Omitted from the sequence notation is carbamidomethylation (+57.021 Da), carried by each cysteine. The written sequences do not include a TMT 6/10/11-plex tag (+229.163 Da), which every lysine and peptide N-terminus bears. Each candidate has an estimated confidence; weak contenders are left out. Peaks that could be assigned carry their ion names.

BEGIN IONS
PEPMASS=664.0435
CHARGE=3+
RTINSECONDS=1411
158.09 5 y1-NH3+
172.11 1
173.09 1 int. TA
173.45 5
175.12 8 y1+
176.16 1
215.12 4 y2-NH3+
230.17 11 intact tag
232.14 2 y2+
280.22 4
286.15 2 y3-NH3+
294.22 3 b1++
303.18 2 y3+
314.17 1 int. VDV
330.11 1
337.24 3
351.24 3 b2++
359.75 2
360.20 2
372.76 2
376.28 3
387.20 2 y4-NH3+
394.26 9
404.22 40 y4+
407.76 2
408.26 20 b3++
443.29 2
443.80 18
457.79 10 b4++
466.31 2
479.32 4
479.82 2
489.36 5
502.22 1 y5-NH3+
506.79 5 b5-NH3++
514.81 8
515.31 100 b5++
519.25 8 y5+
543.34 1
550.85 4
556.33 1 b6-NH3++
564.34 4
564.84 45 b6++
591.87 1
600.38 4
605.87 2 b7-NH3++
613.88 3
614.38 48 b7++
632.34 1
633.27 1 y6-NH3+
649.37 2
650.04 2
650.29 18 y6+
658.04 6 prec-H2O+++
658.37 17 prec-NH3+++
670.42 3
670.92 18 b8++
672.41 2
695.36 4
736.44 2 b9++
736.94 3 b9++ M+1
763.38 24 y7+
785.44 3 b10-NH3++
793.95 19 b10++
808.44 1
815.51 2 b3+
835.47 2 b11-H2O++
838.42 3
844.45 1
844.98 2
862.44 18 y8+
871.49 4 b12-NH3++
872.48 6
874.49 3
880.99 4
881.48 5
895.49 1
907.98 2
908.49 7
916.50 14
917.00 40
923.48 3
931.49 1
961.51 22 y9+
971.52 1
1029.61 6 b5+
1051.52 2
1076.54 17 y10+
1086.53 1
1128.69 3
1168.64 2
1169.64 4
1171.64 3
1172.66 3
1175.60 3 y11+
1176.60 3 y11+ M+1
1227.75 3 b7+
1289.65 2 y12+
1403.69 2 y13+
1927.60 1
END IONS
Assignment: KNNVDVVIMDTAGR (confident, 99%)
Calculated monoisotopic mass: 1989.1083 Da; Mass error: +0.2 ppm; Explained intensity: 70%; Backbone bonds with an ion: 13 of 13; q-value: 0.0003; Precursor neutral mass: 1989.109 Da; Residues the ladder does not order: none

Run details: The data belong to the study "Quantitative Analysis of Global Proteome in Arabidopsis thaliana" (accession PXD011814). Origin (species): Arabidopsis thaliana. The sample: material: seedling. The peptides result from digestion with trypsin. The peptide ions were fragmented by HCD; the mass spectrometer was Q Exactive.